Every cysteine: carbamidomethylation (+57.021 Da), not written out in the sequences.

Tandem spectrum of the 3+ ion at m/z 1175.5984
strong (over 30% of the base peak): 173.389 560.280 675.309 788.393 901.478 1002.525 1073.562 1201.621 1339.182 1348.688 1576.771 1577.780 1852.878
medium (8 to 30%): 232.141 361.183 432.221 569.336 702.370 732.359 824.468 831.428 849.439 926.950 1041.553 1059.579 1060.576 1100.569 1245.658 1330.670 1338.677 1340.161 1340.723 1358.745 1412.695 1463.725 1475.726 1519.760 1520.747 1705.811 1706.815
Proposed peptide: VSVSTIDFPLWISQVFEGGNFQATIIDQAEGR
Confidence: 99%
Lower-ranked matches: -
PTMs: none
Error: +3.1 ppm
Explained intensity: 84%
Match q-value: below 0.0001
Taxon: Ferrimicrobium acidiphilum
Precursor neutral mass: 3523.773 Da
Residues whose order the peaks leave open: V1-D7, P9-L10, S13-V15, G19-N20, G31-R32
Peak assignments:
y7	788.393
y10	1073.562
y6	675.309
y9	1002.525
y15 isotope	1577.780
y11	1201.621
y15	1576.771
y8	901.478
y17	1852.878
y24++ isotope	1339.182
y5	560.280
y12	1348.688
b8-H2O	831.428
y2	232.141
y12-H2O	1330.670
y16 isotope	1706.815
y4	432.221
b11	1245.658
b12	1358.745
y3	361.183
y24++	1338.677
b10 isotope	1060.576
y16	1705.811
b7	702.370
b12-H2O	1340.723
b8	849.439
y17++	926.950
b10	1059.579
y14	1519.760
b6-H2O	569.336

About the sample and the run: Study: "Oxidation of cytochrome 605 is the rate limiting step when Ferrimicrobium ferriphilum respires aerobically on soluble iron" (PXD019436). Sample: Ferrimicrobium acidiphilum DSM 19497. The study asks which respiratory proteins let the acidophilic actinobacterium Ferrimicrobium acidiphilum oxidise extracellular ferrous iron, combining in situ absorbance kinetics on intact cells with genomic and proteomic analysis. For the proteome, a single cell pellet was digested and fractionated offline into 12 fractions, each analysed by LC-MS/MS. The sample: run type: fraction series; strain: DSM 19497; material: cells; fraction: basic reverse phase fraction 01. Proteins were proteolysed with trypsin. The mass spectrometer used was Orbitrap Fusion, with HCD as the fragmentation method.